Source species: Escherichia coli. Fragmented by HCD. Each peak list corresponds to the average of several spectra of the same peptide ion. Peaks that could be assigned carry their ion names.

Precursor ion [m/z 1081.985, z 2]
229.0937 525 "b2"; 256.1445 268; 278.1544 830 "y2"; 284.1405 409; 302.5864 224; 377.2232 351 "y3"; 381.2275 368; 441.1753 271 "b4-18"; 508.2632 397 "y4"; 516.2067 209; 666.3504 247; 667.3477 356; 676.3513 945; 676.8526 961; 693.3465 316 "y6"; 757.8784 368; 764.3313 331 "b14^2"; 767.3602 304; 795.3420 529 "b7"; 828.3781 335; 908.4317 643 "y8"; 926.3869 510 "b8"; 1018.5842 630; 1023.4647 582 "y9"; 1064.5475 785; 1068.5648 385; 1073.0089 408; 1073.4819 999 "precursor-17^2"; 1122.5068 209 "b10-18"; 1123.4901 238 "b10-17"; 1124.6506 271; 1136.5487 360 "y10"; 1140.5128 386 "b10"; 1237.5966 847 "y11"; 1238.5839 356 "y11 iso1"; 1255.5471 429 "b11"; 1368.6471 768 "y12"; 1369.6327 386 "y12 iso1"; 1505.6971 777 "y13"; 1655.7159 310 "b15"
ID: NNTEAQHMTIDTNGQMVMK [almost certain]
Modified residues: none
Formula: C86H143N27O32S3
Theoretical neutral mass: 2161.9555 Da
Intensity explained: 60%